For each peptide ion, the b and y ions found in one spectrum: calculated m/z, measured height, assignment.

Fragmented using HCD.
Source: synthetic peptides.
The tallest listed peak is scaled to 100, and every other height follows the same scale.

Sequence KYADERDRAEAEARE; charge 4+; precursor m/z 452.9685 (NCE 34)
148.060 = 3 = y1
375.199 = 5 = y3
401.534 = 21 = y10+++
444.548 = 100 = y11+++
466.233 = 3 = y8++
478.230 = 5 = b4
482.890 = 2 = y12+++
504.241 = 2 = y4
506.569 = 14 = y13+++
523.747 = 2 = y9++
560.924 = 65 = y14+++
575.278 = 2 = y5

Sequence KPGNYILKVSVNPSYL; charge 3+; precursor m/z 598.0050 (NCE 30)
132.102 = 74 = y1
226.155 = 10 = b2
295.165 = 100 = y2
337.187 = 7 = b6++
382.197 = 3 = y3
397.219 = 3 = b4
457.777 = 2 = b8++
479.250 = 22 = y4
507.311 = 8 = b9++
550.827 = 11 = b10++
560.283 = 22 = b5
600.361 = 39 = b11++
657.382 = 99 = b12++
673.367 = 21 = b6
705.909 = 5 = b13++
749.425 = 50 = b14++
786.451 = 29 = b7
830.956 = 17 = b15++
914.546 = 5 = b8
1013.614 = 5 = b9
1100.646 = 2 = b10
1199.715 = 3 = b11
1313.758 = 2 = b12

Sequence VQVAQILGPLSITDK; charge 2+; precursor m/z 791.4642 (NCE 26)
147.113 = 7 = y1
228.134 = 60 = b2
327.203 = 27 = b3
363.187 = 7 = y3
398.240 = 18 = b4
526.298 = 17 = b5
563.304 = 8 = y5
639.382 = 30 = b6
752.466 = 24 = b7
773.440 = 26 = y7
809.488 = 9 = b8
830.462 = 100 = y8
943.546 = 90 = y9
1056.630 = 46 = y10
1184.688 = 42 = y11
1255.726 = 41 = y12
1354.794 = 42 = y13

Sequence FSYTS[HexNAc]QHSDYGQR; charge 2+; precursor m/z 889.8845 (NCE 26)
235.108 = 5 = b2
303.178 = 3 = y2
360.199 = 16 = y3
499.219 = 13 = b4
523.262 = 100 = y4
638.289 = 22 = y5
691.303 = 4 = y10++
725.321 = 65 = y6
772.834 = 4 = y11++
816.350 = 4 = y12++
862.380 = 83 = y7
990.439 = 26 = y8
1054.448 = 16 = b7
1256.507 = 10 = b9
1280.550 = 4 = y9
1381.598 = 2 = y10

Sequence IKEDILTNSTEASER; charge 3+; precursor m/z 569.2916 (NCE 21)
175.119 = 6 = y1
231.619 = 2 = y4++
242.186 = 11 = b2
296.140 = 6 = y5++
304.162 = 6 = y2
346.664 = 23 = y6++
356.716 = 6 = b6++
371.229 = 2 = b3
390.180 = 13 = y7++
391.194 = 36 = y3
407.239 = 15 = b7++
447.202 = 19 = y8++
462.231 = 87 = y4
464.261 = 13 = b8++
486.256 = 11 = b4
497.725 = 30 = y9++
507.777 = 32 = b9++
554.267 = 19 = y10++
558.301 = 17 = b10++
591.273 = 100 = y5
599.340 = 32 = b5
622.822 = 13 = b11++
658.341 = 6 = b12++
692.321 = 45 = y6
712.424 = 28 = b6
732.844 = 2 = y13++
779.353 = 26 = y7
796.892 = 4 = y14++
813.472 = 15 = b7
893.396 = 17 = y8
927.515 = 9 = b8
994.444 = 8 = y9
1014.547 = 8 = b9
1115.594 = 2 = b10

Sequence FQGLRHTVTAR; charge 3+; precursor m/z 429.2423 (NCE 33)
175.119 = 14 = y1
246.156 = 1 = y2
276.134 = 7 = b2
342.693 = 3 = y6++
347.204 = 12 = y3
420.744 = 4 = y7++
446.272 = 9 = y4
477.286 = 4 = y8++
505.796 = 100 = y9++
547.320 = 10 = y5
569.826 = 47 = y10++
602.341 = 1 = b5
684.379 = 9 = y6
739.400 = 1 = b6

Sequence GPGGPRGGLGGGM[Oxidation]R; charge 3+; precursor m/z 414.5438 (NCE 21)
155.081 = 9 = b2
212.103 = 2 = b3
218.602 = 2 = y4++
247.113 = 5 = y5++
269.124 = 3 = b4
375.206 = 5 = b9++
379.176 = 1 = y3
403.717 = 1 = b10++
436.197 = 3 = y4
487.253 = 12 = y10++
493.219 = 9 = y5
515.764 = 10 = y11++
544.275 = 100 = y12++
749.405 = 3 = b9